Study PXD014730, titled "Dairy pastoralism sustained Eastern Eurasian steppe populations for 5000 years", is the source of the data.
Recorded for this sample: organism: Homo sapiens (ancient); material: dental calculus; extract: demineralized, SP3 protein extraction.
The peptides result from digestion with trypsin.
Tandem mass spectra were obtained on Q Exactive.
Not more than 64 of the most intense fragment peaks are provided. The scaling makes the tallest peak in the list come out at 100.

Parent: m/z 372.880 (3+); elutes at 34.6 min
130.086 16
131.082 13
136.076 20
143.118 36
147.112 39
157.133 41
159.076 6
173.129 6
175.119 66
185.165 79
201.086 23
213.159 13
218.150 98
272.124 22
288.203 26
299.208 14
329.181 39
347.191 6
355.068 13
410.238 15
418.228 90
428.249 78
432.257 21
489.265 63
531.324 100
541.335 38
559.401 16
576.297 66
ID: KGLELSAAEAK (confidence 99%)
Elemental formula: C48H85N13O17 | Theoretical neutral mass: 1115.6186 Da | Explained intensity: 59% | Observed mass: 1115.618 Da | Order not fixed by the main ion series: K1-L3
Fragment assignments: y(1)-NH3+ 130.09, int(SA-CO) 131.08, y(1)+ 147.11, int(SA) 159.08, int(AE) 201.09, y(2)+ 218.15, int(AAE) 272.12, b(3)+ 299.21, y(3)-H2O+ 329.18, y(3)+ 347.19, b(4)-H2O+ 410.24, y(4)+ 418.23, b(4)+ 428.25, y(5)+ 489.27, b(5)+ 541.34, y(6)+ 576.30